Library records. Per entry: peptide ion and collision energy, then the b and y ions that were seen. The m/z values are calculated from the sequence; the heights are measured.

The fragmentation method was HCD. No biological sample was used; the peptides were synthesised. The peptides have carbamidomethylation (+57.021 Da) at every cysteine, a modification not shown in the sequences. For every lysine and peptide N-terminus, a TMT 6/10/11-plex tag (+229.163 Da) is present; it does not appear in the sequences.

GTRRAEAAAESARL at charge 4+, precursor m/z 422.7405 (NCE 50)
132.102	8	y1
234.152	55	b4+++
257.831	9	b5+++
272.674	8	b3++
288.203	19	y2
300.845	77	b6+++
324.524	15	b7+++
348.203	15	b8+++
350.724	28	b4++
359.240	26	y3
371.882	6	b9+++
386.243	13	b5++
434.241	4	y12+++
446.272	75	y4
450.764	100	b6++
486.283	47	b7++
521.801	30	b8++
544.340	21	b3
575.315	28	y5
646.352	11	y6
701.381	4	y13++

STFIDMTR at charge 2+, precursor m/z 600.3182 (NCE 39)
175.119	67	y1
276.167	7	y2
317.202	17	b1
407.207	100	y3
418.250	17	b2
522.234	5	y4
565.318	31	b3
635.318	3	y5
678.402	10	b4
782.387	4	y6
793.429	57	b5
883.434	5	y7
924.470	6	b6
1025.517	5	b7

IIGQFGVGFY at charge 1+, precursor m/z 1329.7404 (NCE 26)
343.254	18	b1
456.338	30	b2
513.360	8	b3
641.418	38	b4
689.329	4	y6
788.487	51	b5
817.388	2	y7
845.508	37	b6
874.409	4	y8
944.577	100	b7
987.493	11	y9
1001.598	35	b8
1148.667	63	b9

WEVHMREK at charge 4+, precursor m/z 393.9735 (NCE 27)
310.511	43	y5+++
331.213	3	y3++
343.534	28	y6+++
356.859	1	b6+++
376.276	3	y1
391.213	6	b4++
396.734	69	y4++
399.873	5	b7+++
416.250	12	b1
465.263	100	y5++
505.318	3	y2
514.797	12	y6++
545.292	57	b2
579.319	6	y7++
644.361	14	b3

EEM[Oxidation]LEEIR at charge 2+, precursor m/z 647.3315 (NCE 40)
175.119	71	y1
288.203	100	y2
359.213	30	b1
417.246	18	y3
488.255	41	b2
546.288	6	y4
635.291	9	b3
659.372	10	y5
748.375	4	b4
877.417	4	b5
1006.460	4	b6

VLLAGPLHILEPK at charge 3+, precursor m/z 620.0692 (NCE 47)
329.239	29	b1
376.276	24	y1
442.323	47	b2
473.328	100	y2
515.834	4	b8++
555.407	50	b3
602.371	8	y3
626.444	37	b4
683.465	98	b5
715.455	13	y4
780.518	7	b6
828.539	4	y5
893.602	29	b7